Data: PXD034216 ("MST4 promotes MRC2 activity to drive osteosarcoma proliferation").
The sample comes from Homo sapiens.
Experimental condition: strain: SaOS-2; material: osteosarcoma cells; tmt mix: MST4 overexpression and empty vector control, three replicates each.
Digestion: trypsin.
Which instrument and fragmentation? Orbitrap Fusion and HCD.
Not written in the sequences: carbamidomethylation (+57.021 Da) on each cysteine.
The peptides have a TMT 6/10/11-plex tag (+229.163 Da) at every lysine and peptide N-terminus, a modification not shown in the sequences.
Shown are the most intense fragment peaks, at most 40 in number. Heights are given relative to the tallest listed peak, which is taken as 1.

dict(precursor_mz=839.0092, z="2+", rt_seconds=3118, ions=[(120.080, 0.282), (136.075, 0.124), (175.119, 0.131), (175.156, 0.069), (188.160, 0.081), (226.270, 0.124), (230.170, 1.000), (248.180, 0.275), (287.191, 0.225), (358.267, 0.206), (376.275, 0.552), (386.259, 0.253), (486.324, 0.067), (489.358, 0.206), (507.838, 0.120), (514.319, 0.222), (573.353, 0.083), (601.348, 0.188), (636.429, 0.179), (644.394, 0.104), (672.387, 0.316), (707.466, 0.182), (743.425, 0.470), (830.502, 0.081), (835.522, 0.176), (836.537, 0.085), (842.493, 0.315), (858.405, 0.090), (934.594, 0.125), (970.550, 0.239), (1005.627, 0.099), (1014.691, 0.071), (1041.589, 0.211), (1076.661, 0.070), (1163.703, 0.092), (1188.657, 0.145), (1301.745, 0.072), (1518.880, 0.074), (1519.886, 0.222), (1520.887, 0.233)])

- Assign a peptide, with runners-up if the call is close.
  1. GVQSAAVQAFLK (very strong)

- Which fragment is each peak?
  [(230.170, "tag ion"), (376.275, "y1"), (743.425, "b6"), (672.387, "b5"), (842.493, "b7"), (120.080, "immonium F"), (386.259, "b2"), (970.550, "b8"), (287.191, "b1"), (514.319, "b3"), (1041.589, "b9"), (358.267, "a2"), (489.358, "y2"), (601.348, "b4"), (707.466, "y4"), (636.429, "y3"), (835.522, "y5"), (1188.657, "b10"), (934.594, "y6"), (644.394, "a5"), (1005.627, "y7"), (1163.703, "y9"), (573.353, "y9-H2O(2+)"), (830.502, "parent-NH3(2+)"), (1301.745, "b11"), (1076.661, "y8"), (486.324, "a3")]

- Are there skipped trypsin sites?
  It has none.

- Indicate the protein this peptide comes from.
  Protein SPT2 homolog (SPTY2D1, Q68D10), residues 38 to 49.

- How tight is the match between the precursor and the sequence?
  From the calculated m/z, 839.0086, an error of +0.7 ppm follows.